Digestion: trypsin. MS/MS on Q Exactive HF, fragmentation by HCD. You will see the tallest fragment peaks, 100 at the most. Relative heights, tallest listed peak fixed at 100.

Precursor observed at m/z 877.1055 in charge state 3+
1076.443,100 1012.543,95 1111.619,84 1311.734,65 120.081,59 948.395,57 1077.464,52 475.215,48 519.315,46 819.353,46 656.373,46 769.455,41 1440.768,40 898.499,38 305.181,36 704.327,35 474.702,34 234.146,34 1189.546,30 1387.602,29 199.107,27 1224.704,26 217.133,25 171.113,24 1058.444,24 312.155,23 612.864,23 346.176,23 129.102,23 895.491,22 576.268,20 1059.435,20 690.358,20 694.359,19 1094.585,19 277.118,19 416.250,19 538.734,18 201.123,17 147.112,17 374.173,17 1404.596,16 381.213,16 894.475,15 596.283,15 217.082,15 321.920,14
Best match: PTFETQDEQLESIVNELHTIASK
Chance of being right: 60%
Other possibilities: TPFETQDEQLESIVNELHTIASK (prob. 15%); none of these (prob. 25%)
Observed mass: 2628.295 Da
Explained peaks under the best match: 147.112 is y1 | 234.146 is y2 | 305.181 is y3 | 519.315 is y5 | 656.373 is y6 | 769.455 is y7 | 898.499 is y8 | 1012.543 is y9 | 1111.619 is y10 | 1224.704 is y11 | 1311.734 is y12 | 1440.768 is y13 | 199.107 is b2 | 346.176 is b3 | 475.215 is b4 | 576.268 is b5 | 704.327 is b6 | 819.353 is b7 | 948.395 is b8 | 1076.443 is b9 | 1189.546 is b10 | 129.102 is y1-H2O | 201.123 is y4-NH3++ | 1094.585 is y10-NH3 | 1058.444 is b9-H2O | 1059.435 is b9-NH3 | 1387.602 is b12-H2O | 171.113 is a2 | 217.082 is int ES | 277.118 is int FE | 120.081 is immonium F